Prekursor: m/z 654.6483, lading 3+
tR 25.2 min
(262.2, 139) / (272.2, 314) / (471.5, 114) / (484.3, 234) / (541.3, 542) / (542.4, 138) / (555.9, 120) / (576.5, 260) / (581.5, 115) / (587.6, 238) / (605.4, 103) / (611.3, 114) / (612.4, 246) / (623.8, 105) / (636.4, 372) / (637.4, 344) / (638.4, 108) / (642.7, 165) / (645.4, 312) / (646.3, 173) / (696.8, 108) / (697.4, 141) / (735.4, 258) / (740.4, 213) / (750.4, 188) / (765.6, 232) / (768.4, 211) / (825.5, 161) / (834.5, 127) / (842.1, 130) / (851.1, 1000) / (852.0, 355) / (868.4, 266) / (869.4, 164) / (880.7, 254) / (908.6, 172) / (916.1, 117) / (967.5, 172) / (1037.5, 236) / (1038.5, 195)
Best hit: MATEHGEITSAVVMKDDK
Reliability: very strong, 99%
Alternatives: none
PTMs: none; Monoisotopic mass: 1960.9234 Da; Mass error: -0.2 ppm; Bond coverage: 9 of 17; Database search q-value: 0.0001; Observed mass: 1960.923 Da
Peak labels: 262.2 y(2) | 555.9 b(11)-H2O^2 | 587.6 y(16)^3 | 611.3 y(17)^3 | 636.4 y(5) | 696.8 y(13)^2 | 735.4 y(6) | 765.6 y(14)^2 | 834.5 y(7) | 842.1 b(16)-H2O^2 | 851.1 b(16)^2 | 880.7 y(16)^2 | 908.6 b(17)^2 | 916.1 y(17)^2

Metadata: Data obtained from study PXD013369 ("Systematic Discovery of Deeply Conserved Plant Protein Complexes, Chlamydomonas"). The sample was obtained from Chlamydomonas reinhardtii. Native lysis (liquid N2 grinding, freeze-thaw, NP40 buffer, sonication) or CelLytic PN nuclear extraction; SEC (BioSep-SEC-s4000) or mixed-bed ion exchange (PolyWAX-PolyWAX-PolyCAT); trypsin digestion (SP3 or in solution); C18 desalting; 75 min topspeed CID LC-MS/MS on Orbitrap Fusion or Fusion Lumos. Sample conditions: run type: fraction series; material: whole cells; fraction: 50. Enzyme: trypsin. Note that fragmentation was by CID. Expect fragment mass errors of up to 0.5 m/z.